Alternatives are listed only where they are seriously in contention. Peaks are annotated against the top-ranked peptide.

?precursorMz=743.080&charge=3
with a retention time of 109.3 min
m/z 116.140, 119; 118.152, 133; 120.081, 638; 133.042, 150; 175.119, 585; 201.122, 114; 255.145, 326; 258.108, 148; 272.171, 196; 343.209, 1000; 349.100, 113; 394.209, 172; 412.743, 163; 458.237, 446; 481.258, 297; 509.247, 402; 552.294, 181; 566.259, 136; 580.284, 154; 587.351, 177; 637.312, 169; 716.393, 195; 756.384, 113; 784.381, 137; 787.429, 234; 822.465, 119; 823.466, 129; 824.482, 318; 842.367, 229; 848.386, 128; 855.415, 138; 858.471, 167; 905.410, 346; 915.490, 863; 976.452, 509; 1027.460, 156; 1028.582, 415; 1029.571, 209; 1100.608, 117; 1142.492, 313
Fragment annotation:
ion	m/z
y1 +R	175.119
y5	587.351
y6 +E	716.393
y7 +A	787.429
y8 +A	858.471
y9 +G	915.490
y10 +L	1028.582
b8	824.482
b10 +FE	1100.608
a1	118.152
internal-PPAQ	394.209
internal-PPAQDG	566.259
imm(F)	120.081
Putative peptide: [Dimethyl:2H(4)]-LLPPAQDGFEVLGAAELEAVR 40%
Precursor neutral mass: 2226.218 Da

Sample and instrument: Source species: Mus musculus. Sample conditions: strain: C57BL/6; material: primary cortical neurons (embryonic, 7 days in vitro); medium: neurobasal medium with B27; extract: N-terminal peptide enrichment (TAILS); fraction: fraction 2. The proteins had been digested by trypsin. MS2 spectra: HCD, acquired on LTQ Orbitrap.